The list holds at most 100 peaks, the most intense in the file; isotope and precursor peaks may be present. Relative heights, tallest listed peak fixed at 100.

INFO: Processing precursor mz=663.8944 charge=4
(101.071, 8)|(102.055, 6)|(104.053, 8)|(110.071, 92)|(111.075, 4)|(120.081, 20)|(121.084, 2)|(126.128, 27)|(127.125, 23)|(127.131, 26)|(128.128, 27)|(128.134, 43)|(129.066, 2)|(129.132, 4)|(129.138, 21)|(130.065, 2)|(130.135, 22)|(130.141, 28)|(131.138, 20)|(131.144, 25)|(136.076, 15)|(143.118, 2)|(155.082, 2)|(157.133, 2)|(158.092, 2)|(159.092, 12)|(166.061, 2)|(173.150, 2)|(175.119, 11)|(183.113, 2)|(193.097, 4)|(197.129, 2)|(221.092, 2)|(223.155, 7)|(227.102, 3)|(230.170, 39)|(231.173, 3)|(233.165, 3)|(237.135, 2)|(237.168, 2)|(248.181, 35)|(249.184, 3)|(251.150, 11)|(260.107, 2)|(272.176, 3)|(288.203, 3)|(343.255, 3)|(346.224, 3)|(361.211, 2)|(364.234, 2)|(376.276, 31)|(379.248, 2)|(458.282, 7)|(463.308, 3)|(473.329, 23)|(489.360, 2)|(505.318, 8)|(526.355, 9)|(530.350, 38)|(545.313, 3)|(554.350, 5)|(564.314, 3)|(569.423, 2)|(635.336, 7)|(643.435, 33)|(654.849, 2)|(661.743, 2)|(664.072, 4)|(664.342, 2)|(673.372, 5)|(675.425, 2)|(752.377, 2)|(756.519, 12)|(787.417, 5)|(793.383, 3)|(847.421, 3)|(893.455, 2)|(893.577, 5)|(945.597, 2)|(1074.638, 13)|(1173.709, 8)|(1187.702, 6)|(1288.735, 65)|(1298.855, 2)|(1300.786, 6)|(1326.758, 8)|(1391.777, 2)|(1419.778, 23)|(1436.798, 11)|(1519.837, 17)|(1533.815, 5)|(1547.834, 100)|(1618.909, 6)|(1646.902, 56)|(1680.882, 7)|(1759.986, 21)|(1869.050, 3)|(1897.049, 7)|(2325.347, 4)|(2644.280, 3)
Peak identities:
376.276,y1
473.329,y2
237.168,y2^2
530.350,y3
643.435,y4
756.519,y5
893.577,y6
361.211,b1
945.597,b4
1074.638,b5
1173.709,b6
1288.735,b7
1419.778,b8
1547.834,b9
1646.902,b10
1759.986,b11
1897.049,b12
1391.777,a8
1519.837,a9
1618.909,a10
1869.050,a12
155.082,int. GP
223.155,int. LH-CO
251.150,int. LH
260.107,int. MQ
364.234,int. LHL
101.071,imm Q
102.055,imm E
104.053,imm M
110.071,imm H
230.170,intact tag
126.128,tag reporter
127.125,tag reporter
127.131,tag reporter
128.128,tag reporter
128.134,tag reporter
129.132,tag reporter
129.138,tag reporter
130.135,tag reporter
130.141,tag reporter
131.138,tag reporter
131.144,tag reporter
111.075,imm H 13C
231.173,intact tag 13C
Shortlist:
1. [+229.1629]-MIK[+229.1629]NEVDMQVLHLLGPK[+229.1629] (0.99)
PTMs: a TMT 6/10/11-plex tag on the N-terminus, a TMT 6/10/11-plex tag on K3 and a TMT 6/10/11-plex tag on K17
Molecular formula: C111[13C]12H209N26[15N]3O30S2
Calculated mass: 2651.5475 Da
Precursor mass error: +0.4 ppm
Order not fixed by the main ion series: I2-N4

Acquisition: Source species: Homo sapiens. The sample: material: esophageal biopsy; multiplexed: Barrett's esophagus, paired adjacent normal and non-Barrett's control biopsies. Proteolysis was carried out with trypsin. Data were collected on Q Exactive HF-X. Note that fragments of known charge are reported as if singly charged.